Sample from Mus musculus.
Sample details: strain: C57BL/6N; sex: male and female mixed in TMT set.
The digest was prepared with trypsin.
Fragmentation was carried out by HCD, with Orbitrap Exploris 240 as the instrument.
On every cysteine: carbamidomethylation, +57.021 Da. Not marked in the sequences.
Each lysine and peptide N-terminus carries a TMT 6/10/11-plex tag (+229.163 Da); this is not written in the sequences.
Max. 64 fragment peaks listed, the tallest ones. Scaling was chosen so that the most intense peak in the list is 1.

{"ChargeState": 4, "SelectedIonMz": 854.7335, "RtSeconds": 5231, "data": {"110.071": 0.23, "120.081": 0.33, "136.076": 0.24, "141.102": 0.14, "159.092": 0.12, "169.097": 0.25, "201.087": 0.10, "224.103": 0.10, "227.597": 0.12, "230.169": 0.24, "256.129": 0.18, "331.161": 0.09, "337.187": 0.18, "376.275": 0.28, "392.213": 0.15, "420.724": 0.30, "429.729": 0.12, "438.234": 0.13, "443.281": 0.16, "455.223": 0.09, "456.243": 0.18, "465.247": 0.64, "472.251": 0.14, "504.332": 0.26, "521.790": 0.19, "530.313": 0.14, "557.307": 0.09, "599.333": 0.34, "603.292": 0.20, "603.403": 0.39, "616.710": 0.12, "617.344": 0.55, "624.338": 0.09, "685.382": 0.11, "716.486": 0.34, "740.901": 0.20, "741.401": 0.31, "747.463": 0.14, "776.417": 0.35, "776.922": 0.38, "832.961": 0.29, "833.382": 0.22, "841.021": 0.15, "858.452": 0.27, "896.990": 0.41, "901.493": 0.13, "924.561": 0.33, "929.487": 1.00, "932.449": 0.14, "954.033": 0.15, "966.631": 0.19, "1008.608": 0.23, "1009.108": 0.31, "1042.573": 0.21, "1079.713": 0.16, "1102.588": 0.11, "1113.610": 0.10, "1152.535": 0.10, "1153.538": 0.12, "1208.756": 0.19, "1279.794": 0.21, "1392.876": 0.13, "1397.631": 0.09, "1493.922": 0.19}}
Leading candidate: GGVSSPSGALASAEPAPASVTLAELLHLVQK
Estimated confidence: very high
Alternatives: n/a
Modified residues: only the fixed ones; Precursor error: -2.3 ppm; Bond coverage: 19 of 30; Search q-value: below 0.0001; From protein: Peroxisomal biogenesis factor 39 (Pex39, Q9D727); Residues: 11-41; Protein's organism: Mus musculus; Observed mass: 3414.905 Da
Annotation: immonium H 110.071, int(PA-CO) 141.102, int(PA) 169.097, int(AE) 201.087, whole tag 230.169, int(PAS) 256.129, int(GVSS) 331.161, int(PAPA) 337.187, y1 376.275, b3 443.281, int(PASVT) 456.243, y2 504.332, b4 530.313, b5-H2O 599.333, y3 603.403, y15³⁺ 616.710, b5 617.344, y4 716.486, y11²⁺ 747.463, b8 858.452, a9 901.493, y15²⁺ 924.561, b9 929.487, y6 966.631, y17²⁺ 1008.608, y17²⁺ iso1 1009.108, b10 1042.573, y7 1079.713, b11 1113.610, y8 1208.756, y9 1279.794, y10 1392.876, y11 1493.922
Probable co-eluting peptide: LAASEAATAISHQAIQILGGMGYVTEMPAER, 4+, precursor 854.69. Ions: y4 472.251, y5 603.292, y7 833.382, y8 932.449, y10 1152.535